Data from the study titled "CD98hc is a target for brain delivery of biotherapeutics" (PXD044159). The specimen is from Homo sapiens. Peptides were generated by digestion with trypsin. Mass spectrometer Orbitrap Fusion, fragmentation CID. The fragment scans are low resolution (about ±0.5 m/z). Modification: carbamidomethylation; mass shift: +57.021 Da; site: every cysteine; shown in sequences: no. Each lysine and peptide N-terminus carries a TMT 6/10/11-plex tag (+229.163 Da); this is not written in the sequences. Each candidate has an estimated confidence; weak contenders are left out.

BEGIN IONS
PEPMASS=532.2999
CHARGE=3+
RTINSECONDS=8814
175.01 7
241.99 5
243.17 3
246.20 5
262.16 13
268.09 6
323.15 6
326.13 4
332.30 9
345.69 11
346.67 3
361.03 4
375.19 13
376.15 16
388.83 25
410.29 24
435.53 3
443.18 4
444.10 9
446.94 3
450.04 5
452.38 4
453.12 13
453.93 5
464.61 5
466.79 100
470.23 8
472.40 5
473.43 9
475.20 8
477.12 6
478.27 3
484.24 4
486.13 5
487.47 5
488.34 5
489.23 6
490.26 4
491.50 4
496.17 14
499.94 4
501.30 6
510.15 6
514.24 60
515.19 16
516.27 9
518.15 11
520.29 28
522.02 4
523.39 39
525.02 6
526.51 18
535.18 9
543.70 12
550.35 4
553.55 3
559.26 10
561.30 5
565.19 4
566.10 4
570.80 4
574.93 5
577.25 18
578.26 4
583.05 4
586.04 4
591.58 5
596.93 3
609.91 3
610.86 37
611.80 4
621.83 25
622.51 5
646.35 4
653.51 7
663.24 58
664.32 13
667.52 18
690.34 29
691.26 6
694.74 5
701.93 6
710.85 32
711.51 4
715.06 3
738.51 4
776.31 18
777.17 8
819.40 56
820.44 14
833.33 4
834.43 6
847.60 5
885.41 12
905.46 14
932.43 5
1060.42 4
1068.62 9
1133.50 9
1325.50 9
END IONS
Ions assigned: y1 175.01, y2 262.16, y4²⁺ 268.09, y5²⁺ 332.30, b4²⁺ 345.69, y3 375.19, y6²⁺ 388.83, b5²⁺ 410.29, y7²⁺ 453.12, b6²⁺ 466.79, y4-NH3 518.15, prec-H2O³⁺ 526.51, y4 535.18, b3-H2O 559.26, b3 577.25, b3 isotope 578.26, b8²⁺ 610.86, y5 663.24, y5 isotope 664.32, b9²⁺ 667.52, b4 690.34, b4 isotope 691.26, b10²⁺ 710.85, y6 776.31, y6 isotope 777.17, b5 819.40, b5 isotope 820.44, y7 905.46, b6 932.43
Leading candidate: SFLIEIQCISR
Conf.: very strong
Competing matches: none found
PTMs: only the fixed ones
Calculated monoisotopic mass: 1593.8752 Da
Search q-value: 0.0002
From protein: Caveolin-1 (CAV1, Q03135)
Position in protein: 136-146
Organism: Homo sapiens
Observed mass: 1593.878 Da
Residues whose order the peaks leave open: S1-L3